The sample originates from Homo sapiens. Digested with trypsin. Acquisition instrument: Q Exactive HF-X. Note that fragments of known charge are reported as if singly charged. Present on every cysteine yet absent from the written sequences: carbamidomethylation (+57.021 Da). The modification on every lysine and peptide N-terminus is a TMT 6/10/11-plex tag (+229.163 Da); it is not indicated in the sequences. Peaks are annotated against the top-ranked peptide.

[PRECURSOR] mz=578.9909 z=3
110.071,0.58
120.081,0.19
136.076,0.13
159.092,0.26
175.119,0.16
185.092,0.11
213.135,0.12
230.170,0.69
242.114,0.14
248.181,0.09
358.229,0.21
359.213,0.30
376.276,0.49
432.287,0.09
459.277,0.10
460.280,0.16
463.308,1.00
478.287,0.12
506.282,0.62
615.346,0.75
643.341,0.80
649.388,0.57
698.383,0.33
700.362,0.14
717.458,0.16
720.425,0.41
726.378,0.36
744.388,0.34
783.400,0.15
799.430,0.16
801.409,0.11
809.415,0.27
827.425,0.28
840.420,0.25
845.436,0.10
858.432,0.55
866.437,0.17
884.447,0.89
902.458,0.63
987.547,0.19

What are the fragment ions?
y1 +K 376.28
y2 +S 463.31
y3 +W 649.39
y4 +A 720.43
y9(2+) 615.35
b1 +E 359.21
b2 +F 506.28
b3 +H 643.34
b4 +T 744.39
b5 +T 845.44
b6 +G 902.46
b4-H2O 726.38
b5-H2O 827.43
b6-H2O 884.45
a2 478.29
immonium H 110.07
immonium F 120.08
immonium W 159.09
tag ion 230.17

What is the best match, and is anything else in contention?
EFHTTGLAWSK
ID confidence: 99%